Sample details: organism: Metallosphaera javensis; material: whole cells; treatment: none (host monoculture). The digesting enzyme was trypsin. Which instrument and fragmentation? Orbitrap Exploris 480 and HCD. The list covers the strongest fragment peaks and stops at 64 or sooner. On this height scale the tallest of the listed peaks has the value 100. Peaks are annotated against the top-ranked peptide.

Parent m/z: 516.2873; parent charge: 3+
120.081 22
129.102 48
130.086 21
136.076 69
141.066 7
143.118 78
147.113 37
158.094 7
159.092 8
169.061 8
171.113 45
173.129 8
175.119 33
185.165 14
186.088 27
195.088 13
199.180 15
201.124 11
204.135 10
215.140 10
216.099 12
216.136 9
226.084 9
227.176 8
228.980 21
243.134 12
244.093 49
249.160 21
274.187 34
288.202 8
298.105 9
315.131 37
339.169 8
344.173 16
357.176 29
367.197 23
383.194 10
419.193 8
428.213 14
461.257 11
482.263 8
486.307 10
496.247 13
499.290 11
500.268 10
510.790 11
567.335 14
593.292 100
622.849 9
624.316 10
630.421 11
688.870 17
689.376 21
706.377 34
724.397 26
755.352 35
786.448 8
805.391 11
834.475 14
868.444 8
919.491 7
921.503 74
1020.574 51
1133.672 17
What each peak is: 147.113 -> y1 +K, 367.197 -> y3 +GY, 496.247 -> y4 +E, 593.292 -> y5 +P, 706.377 -> y6 +L, 834.475 -> y7 +K, 921.503 -> y8 +S, 461.257 -> y8^2, 1020.574 -> y9 +V, 510.790 -> y9^2, 1133.672 -> y10 +L, 567.335 -> y10^2, 688.870 -> y12^2 +NE, 724.397 -> y13^2 +A, 171.113 -> b2 +VA, 129.102 -> y1-18, 130.086 -> y1-17, 622.849 -> y11-18^2, 143.118 -> a2, 158.094 -> internal AN-28, 186.088 -> internal AN, 215.140 -> internal EL-28, 216.099 -> internal NE-28, 216.136 -> internal SK, 226.084 -> internal NE-18, 243.134 -> internal EL, 244.093 -> internal NE, 315.131 -> internal ANE, 339.169 -> internal NEL-18, 357.176 -> internal NEL, 428.213 -> internal ANEL, 136.076 -> imm Y, 689.376 -> y12^2 isotope
First choice: VANELVSKLPEGYK [0.99]
Molecular formula: C70H115N17O22 | Calculated mass: 1545.8403 Da | Share of listed intensity explained: 70% | Backbone bonds with an ion: 11 of 13 | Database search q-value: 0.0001 | Stretches of unproven order: N3-E4, G12-Y13